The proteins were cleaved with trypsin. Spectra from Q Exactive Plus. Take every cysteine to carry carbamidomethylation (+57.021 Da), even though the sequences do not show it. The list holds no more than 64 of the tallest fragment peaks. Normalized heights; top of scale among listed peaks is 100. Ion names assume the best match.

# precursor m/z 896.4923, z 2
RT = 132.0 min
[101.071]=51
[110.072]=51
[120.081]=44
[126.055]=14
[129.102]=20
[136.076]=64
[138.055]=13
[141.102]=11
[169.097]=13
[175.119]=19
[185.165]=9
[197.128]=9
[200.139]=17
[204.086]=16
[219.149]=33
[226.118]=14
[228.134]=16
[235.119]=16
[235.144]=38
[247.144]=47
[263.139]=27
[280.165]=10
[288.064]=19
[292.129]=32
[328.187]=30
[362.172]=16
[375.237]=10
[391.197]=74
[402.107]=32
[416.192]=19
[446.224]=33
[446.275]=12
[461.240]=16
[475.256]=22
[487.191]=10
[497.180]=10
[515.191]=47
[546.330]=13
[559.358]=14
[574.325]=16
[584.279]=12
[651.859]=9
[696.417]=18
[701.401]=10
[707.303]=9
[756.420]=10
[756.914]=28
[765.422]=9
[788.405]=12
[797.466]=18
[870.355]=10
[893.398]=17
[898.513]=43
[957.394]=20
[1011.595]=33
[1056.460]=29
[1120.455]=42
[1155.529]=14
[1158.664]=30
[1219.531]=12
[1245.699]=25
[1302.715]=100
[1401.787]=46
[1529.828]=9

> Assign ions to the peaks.
imm(Q) 101.071; imm(H) 110.072; imm(F) 120.081; imm(Y) 136.076; y(1) 175.119; internal-QV-CO 200.139; internal-QV 228.134; a(2) 235.144; b(2) 263.139; internal-YQ 292.129; y(3) 375.237; b(3) 391.197; y(4) 446.275; y(5) 559.358; y(12)++ 651.859; y(6) 696.417; y(13)++ 701.401; y(14)-H2O++ 756.420; y(14)-NH3++ 756.914; y(14)++ 765.422; y(7) 797.466; y(8) 898.513; y(9) 1011.595; y(10) 1158.664; y(11) 1245.699; y(12) 1302.715; y(13) 1401.787; y(14) 1529.828

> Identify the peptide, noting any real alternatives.
VYQVGSFLTTHLASLR (high, 99%)
Likely co-fragmented peptide: VFVDLVYSYNM(+15.99)PSDK, charge 2, m/z 896.93; its peaks: b(2) 247.144; y(4) 446.224; b(4) 461.240; b(5) 574.325; y(6) 707.303; y(8) 957.394; y(10) 1219.531